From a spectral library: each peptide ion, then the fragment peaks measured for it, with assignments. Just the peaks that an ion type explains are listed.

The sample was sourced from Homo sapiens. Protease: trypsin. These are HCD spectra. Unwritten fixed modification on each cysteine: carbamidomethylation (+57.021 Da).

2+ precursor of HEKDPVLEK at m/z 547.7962
• pico 102.055 intens. 11 imm E
• pico 110.072 intens. 100 imm H
• pico 129.102 intens. 59 y1-H2O+
• pico 130.086 intens. 26 y1-NH3+
• pico 147.113 intens. 56 y1+
• pico 239.115 intens. 22 a2+
• pico 249.098 intens. 11 b2-H2O+
• pico 258.145 intens. 31 y2-H2O+
• pico 267.109 intens. 55 b2+
• pico 276.155 intens. 28 y2+
• pico 389.239 intens. 27 y3+
• pico 395.201 intens. 10 b3+
• pico 492.220 intens. 17 b4-H2O+
• pico 510.231 intens. 38 b4+
• pico 585.361 intens. 61 y5+
• pico 700.385 intens. 11 y6+
• pico 706.355 intens. 15 b6+
• pico 819.436 intens. 18 b7+
• pico 828.483 intens. 35 y7+
• pico 948.475 intens. 16 b8+
• pico 957.531 intens. 21 y8+
Estimated probability: 99%

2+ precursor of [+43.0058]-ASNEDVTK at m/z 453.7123
• pico 102.055 intens. 7 imm E
• pico 115.051 intens. 77 b1+
• pico 129.103 intens. 13 y1-H2O+
• pico 130.087 intens. 12 y1-NH3+
• pico 147.113 intens. 30 y1+
• pico 174.088 intens. 5 a2+
• pico 184.072 intens. 5 b2-H2O+
• pico 202.082 intens. 16 b2+
• pico 230.150 intens. 5 y2-H2O+
• pico 244.093 intens. 6 int(NE)
• pico 248.161 intens. 36 y2+
• pico 331.125 intens. 2 int(SNE)
• pico 347.229 intens. 14 y3+
• pico 353.174 intens. 3 y6++
• pico 359.120 intens. 5 int(NED)
• pico 387.685 intens. 3 y7-H2O++
• pico 388.177 intens. 4 y7-NH3++
• pico 396.691 intens. 8 y7++
• pico 446.152 intens. 7 int(SNED)
• pico 458.189 intens. 2 int(NEDV)
• pico 462.256 intens. 21 y4+
• pico 573.289 intens. 6 y5-H2O+
• pico 591.299 intens. 27 y5+
• pico 688.316 intens. 9 y6-NH3+
• pico 705.342 intens. 58 y6+
• pico 774.363 intens. 8 y7-H2O+
• pico 775.348 intens. 13 y7-NH3+
• pico 792.374 intens. 100 y7+
Estimated probability: 99%